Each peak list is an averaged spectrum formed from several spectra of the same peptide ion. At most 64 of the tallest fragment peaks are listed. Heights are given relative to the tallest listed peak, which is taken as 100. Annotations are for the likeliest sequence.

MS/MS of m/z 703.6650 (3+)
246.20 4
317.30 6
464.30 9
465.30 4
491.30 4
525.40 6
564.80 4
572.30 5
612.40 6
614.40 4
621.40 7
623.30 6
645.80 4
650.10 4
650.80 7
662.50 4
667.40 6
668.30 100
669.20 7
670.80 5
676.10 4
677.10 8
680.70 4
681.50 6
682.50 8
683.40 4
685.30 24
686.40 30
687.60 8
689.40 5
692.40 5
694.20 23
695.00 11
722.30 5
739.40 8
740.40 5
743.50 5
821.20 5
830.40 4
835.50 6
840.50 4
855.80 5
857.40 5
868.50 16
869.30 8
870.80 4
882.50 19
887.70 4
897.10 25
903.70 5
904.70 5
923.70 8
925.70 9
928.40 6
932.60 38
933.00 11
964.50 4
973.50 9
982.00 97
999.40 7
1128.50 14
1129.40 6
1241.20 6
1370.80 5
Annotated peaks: y(2) (246.20), y(3) (317.30), y(4) (464.30), y(6) (739.40), y(7) (868.50), b(6) (614.40), b(8) (857.40), b(9) (928.40), b(10) (999.40), b(11) (1128.50), b(11) 2+ (564.80), b(12) 2+ (621.40), b(16) 2+ (897.10), b(17) 2+ (932.60), b(18) 2+ (982.00), y(8)-NH3 (964.50), b(12)-H2O 2+ (612.40), b(17)-H2O 2+ (923.70), b(11) isotope (1129.40)
Match: IDAENAENAAEIEM(ox)QFAVK
Confidence: secure, 99%
Mods: oxidation on M14; Elemental formula: C89H141N23O34S; Matched intensity: 39%; Bonds covered: 11 of 18; Protein's organism: Schizosaccharomyces pombe; Order taken from the database: I1-A6, E7-N8, M14-Q15

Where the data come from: The sample was taken from Schizosaccharomyces pombe. MS2 fragmentation method: CID. The fragment scans are low resolution (about ±0.5 m/z).